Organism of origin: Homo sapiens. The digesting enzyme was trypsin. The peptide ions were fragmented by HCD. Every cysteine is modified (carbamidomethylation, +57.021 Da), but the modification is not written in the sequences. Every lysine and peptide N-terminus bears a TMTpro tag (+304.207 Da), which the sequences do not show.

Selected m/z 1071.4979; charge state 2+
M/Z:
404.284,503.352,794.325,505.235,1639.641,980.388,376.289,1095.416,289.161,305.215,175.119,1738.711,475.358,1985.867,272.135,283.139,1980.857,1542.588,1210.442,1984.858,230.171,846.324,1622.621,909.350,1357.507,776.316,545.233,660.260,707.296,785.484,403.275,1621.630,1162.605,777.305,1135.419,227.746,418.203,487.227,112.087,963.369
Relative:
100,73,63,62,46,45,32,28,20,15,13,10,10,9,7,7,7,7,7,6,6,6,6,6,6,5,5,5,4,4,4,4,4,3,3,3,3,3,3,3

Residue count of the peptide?
A total of 17 residues.

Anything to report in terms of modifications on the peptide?
No, there is none to report.

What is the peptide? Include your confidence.
VVPGQFDDADSSDSENR
Match confidence: 99%

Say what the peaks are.
* 112.087 = immonium R-NH3
* 175.119 = y1
* 272.135 = y2-NH3
* 283.139 = int(PGQ)
* 289.161 = y2
* 305.215 = tag ion
* 376.289 = a1
* 404.284 = b1
* 418.203 = y3
* 475.358 = a2
* 487.227 = y4-H2O
* 503.352 = b2
* 505.235 = y4
* 545.233 = int(PGQFD)
* 660.260 = int(PGQFDD)
* 707.296 = y6
* 776.316 = y7-H2O
* 777.305 = y7-NH3
* 785.484 = b5
* 794.325 = y7
* 909.350 = y8
* 963.369 = y9-NH3
* 980.388 = y9
* 1095.416 = y10
* 1162.605 = b8
* 1210.442 = y11
* 1357.507 = y12
* 1542.588 = y14
* 1621.630 = y15-H2O
* 1622.621 = y15-NH3
* 1639.641 = y15
* 1738.711 = y16

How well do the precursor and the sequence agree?
Calc. m/z 1071.4990, error -1.0 ppm.

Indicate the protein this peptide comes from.
Serine/threonine-protein kinase RIO1 (RIOK1, Q9BRS2), residues 11 to 27.

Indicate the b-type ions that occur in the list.
b1, b2, b5 and b8.